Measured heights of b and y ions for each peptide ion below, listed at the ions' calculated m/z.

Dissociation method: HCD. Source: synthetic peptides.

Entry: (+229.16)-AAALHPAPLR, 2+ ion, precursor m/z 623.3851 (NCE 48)
945.563 [4] y9
874.526 [3] y8
803.489 [3] y7
693.424 [14] b5
690.405 [6] y6
556.366 [90] b4
553.346 [33] y5
456.293 [4] y4
443.282 [100] b3
431.261 [2] b7++
395.742 [3] b6++
385.256 [15] y3
372.244 [44] b2
347.216 [16] b5++
301.207 [28] b1
288.203 [2] y2
175.119 [33] y1

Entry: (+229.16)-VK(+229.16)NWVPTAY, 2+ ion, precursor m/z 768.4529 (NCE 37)
1085.687 [13] b5
986.619 [24] b4
800.539 [21] b3
686.497 [5] b2
677.916 [2] b8++
642.397 [10] b7++
591.874 [2] b6++
543.347 [64] b5++
493.813 [100] b4++
451.219 [14] y4
354.166 [3] y3
329.239 [5] b1
253.118 [6] y2
182.081 [8] y1

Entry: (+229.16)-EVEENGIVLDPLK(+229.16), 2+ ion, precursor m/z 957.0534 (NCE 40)
1327.694 [5] b10
1212.667 [1] b9
1099.583 [7] b8
1000.515 [16] b7
913.592 [2] y6
887.431 [41] b6
830.409 [18] b5
814.524 [2] y5
716.366 [19] b4
701.440 [5] y4
587.324 [30] b3
586.413 [100] y3
489.360 [13] y2
458.281 [27] b2
376.276 [66] y1
359.213 [65] b1

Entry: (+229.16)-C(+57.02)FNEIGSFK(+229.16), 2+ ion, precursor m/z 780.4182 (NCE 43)
1037.492 [6] b7
950.460 [9] b6
909.524 [7] y6
893.439 [11] b5
780.482 [14] y5
780.355 [70] b4
667.398 [43] y4
651.312 [53] b3
610.376 [14] y3
537.269 [30] b2
523.344 [25] y2
390.201 [100] b1
376.276 [65] y1

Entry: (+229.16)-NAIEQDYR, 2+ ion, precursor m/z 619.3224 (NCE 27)
1063.526 [1] b7
900.462 [62] b6
894.432 [2] y7
785.435 [1] b5
710.310 [1] y5
657.377 [5] b4
581.268 [3] y4
528.334 [3] b3
415.250 [2] b2
344.213 [2] b1
338.182 [100] y2
175.119 [3] y1

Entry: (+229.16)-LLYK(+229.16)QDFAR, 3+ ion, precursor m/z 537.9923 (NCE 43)
1269.715 [2] y8
1156.631 [2] y7
993.568 [2] y6
719.429 [7] b8++
683.910 [5] b7++
636.310 [6] y5
635.361 [12] y8++
619.402 [12] b3
610.376 [73] b6++
578.819 [7] y7++
552.863 [10] b5++
508.251 [7] y4
497.288 [3] y6++
488.833 [29] b4++
456.338 [41] b2
393.224 [100] y3
343.254 [54] b1
246.156 [10] y2
175.119 [96] y1

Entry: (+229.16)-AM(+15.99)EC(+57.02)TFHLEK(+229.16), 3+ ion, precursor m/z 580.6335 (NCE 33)
1003.577 [1] y6
985.432 [19] b6
902.530 [3] y5
838.364 [13] b5
755.461 [24] y4
737.316 [4] b4
720.347 [1] y9++
682.812 [4] b9++
646.829 [3] y8++
618.402 [100] y3
618.291 [8] b8++
582.308 [9] y7++
577.285 [12] b3
561.749 [40] b7++
505.318 [100] y2
502.292 [2] y6++
451.768 [8] y5++
448.243 [3] b2
378.234 [80] y4++
376.276 [36] y1
309.705 [1] y3++
301.207 [4] b1

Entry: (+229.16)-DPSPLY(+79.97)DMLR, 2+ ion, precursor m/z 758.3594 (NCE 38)
1228.516 [6] b8
1171.522 [44] y9
1097.475 [13] b7
987.437 [12] y7
982.448 [3] b6
739.419 [7] b5
534.270 [3] y4
529.282 [20] b3
494.222 [5] y7++
419.243 [39] y3
345.197 [100] b1
288.203 [4] y2
175.119 [38] y1

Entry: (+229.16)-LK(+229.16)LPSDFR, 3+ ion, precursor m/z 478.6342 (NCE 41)
734.383 [3] y6
700.512 [1] b2
621.299 [8] y5
556.858 [24] b6++
499.344 [5] b5++
407.302 [13] b3++
350.760 [15] b2++
343.254 [9] b1
322.187 [100] y2
175.119 [24] y1

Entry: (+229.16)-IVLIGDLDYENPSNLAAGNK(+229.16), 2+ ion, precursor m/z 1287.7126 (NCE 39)
1506.775 [3] y12
1474.799 [5] b11
1360.756 [4] b10
1343.712 [2] y11
1231.714 [3] b9
1214.669 [7] y10
1100.626 [24] y9
1068.650 [20] b8
1003.573 [3] y8
953.623 [7] b7
916.541 [8] y7
840.539 [37] b6
802.498 [14] y6
725.512 [8] b5
689.414 [32] y5
668.491 [36] b4
618.377 [39] y4
555.407 [100] b3
547.340 [43] y3
490.319 [12] y2
442.323 [95] b2
376.276 [28] y1
343.254 [83] b1

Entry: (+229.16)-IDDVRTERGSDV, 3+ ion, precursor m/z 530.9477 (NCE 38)
763.358 [5] y7
624.794 [1] y11++
573.308 [82] b3
567.281 [4] y10++
533.268 [2] y5
529.788 [1] b7++
509.767 [100] y9++
460.233 [55] y8++
458.281 [11] b2
414.742 [2] b5++
343.254 [3] b1
233.113 [2] y2
118.086 [2] y1

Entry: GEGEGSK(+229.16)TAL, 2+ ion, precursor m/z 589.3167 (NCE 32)
991.562 [24] y8
874.447 [17] b7
805.498 [100] y6
748.477 [23] y5
661.445 [19] y4
523.769 [18] b9++
496.285 [9] y8++
403.253 [8] y6++
373.135 [12] b4
304.187 [12] y3
244.093 [50] b3
203.139 [16] y2
187.071 [77] b2
132.102 [9] y1

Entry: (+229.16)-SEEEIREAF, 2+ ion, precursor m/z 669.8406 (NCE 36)
1022.479 [10] y8
893.436 [14] y7
817.414 [25] b5
764.394 [12] y6
704.330 [100] b4
635.351 [53] y5
587.301 [9] b8++
575.287 [31] b3
551.783 [14] b7++
522.267 [7] y4
487.261 [22] b6++
446.245 [18] b2
317.202 [8] b1
237.123 [7] y2
166.086 [16] y1

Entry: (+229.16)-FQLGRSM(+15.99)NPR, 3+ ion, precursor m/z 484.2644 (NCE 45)
1074.547 [4] y9
675.403 [30] b4
620.282 [1] y5
618.381 [23] b3
505.297 [100] b2
459.772 [9] b6++
416.256 [27] b5++
386.215 [21] y3
377.239 [74] b1
272.172 [49] y2
175.119 [56] y1